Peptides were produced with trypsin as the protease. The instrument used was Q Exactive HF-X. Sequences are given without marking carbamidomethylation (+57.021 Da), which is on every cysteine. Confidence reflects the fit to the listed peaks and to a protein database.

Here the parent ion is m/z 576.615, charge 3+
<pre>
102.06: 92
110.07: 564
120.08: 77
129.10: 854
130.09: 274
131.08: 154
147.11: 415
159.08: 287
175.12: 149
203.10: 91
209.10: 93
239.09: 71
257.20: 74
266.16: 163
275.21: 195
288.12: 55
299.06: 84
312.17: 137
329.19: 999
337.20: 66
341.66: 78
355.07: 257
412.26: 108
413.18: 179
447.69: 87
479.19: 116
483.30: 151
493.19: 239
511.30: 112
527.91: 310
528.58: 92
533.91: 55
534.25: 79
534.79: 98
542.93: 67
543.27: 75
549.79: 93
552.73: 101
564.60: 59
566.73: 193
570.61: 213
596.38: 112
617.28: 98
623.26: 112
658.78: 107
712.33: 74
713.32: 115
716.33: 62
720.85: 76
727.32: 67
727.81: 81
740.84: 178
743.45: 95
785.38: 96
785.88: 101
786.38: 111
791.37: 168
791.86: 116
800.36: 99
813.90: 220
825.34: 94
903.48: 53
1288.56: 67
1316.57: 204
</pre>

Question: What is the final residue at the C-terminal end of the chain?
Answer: Residue: lysine (K).

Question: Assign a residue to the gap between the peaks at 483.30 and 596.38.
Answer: Gap: 113.08 | Match: leucine or isoleucine (L/I) | Residue mass: 113.08

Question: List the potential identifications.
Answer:
  TGEERHDCFLAHKK	99%

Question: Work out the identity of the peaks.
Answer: y1 at 147.11, y2 at 275.21, y3 at 412.26, y4 at 483.30, y5 at 596.38, y6 at 743.45, y7 at 903.48, y11(2+) at 720.85, y12(2+) at 785.38, y13(2+) at 813.90, b2 at 159.08, b3 at 288.12, b7 at 825.34, b7(2+) at 413.18, b8(2+) at 493.19, b9(2+) at 566.73, b10(2+) at 623.26, b11 at 1316.57, b11(2+) at 658.78, b12(2+) at 727.32, b13(2+) at 791.37, y1-H2O at 129.10, y1-NH3 at 130.09, y2-H2O at 257.20, a2 at 131.08, a11 at 1288.56, parent-H2O(3+) at 570.61, AH internal at 209.10, HK internal at 266.16, AHK internal at 337.20, Imm-E at 102.06, Imm-H at 110.07, Imm-F at 120.08, b12(2+) M+1 at 727.81, y12(2+) M+1 at 785.88, y12(2+) M+2 at 786.38

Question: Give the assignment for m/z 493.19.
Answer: Assignment for m/z 493.19: b8(2+), i.e. the first 8 residues (TGEERHDC), charge 2+.

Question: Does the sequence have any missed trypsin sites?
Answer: 2 missed, following R5 and K13.